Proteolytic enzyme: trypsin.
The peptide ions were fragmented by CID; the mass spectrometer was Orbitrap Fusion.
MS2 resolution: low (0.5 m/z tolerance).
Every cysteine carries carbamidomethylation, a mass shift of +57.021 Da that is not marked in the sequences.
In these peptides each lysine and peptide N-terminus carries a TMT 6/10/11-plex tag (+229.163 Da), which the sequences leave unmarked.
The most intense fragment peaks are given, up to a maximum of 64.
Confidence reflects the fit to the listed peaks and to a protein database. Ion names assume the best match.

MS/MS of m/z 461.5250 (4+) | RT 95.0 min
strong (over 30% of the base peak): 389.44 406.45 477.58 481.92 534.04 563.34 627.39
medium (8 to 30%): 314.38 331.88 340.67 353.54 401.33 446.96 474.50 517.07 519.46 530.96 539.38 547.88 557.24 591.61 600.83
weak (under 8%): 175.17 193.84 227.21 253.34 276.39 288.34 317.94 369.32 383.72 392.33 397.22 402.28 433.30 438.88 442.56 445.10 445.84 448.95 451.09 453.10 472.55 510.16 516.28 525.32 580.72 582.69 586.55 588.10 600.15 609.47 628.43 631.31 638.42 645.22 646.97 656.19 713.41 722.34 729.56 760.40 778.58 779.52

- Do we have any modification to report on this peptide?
  No modification to report.

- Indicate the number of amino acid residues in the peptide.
  Number of residues: 13.

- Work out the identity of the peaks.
  175.17 [y1 +R], 288.34 [y2 +L], 401.33 [y3 +I], 627.39 [y5 +PE], 314.38 [y5 2+], 392.33 [y6 2+ +R], 448.95 [y7 2+ +L], 477.58 [y8 2+ +G], 534.04 [y9 2+ +L], 591.61 [y10 2+ +D], 729.56 [y12 2+ +FE], 331.88 [b3 2+ +RFE], 389.44 [b4 2+ +D], 474.50 [b6 2+ +LG], 530.96 [b7 2+ +L], 406.45 [b8 3+ +R], 481.92 [b10 3+ +PE], 519.46 [b11 3+ +I], 557.24 [b12 3+ +L], 402.28 [y3 M+1], 628.43 [y5 M+1]

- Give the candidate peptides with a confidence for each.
  RFEDLGLRPEILR, 0.99

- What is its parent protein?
  RNA helicase (PAPYR_8073, A0ABQ8UBL3), residues 23 to 35.

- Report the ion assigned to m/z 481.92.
  That's b10 3+ at m/z 481.92, in other words the first 10 residues (RFEDLGLRPE), charge 3+.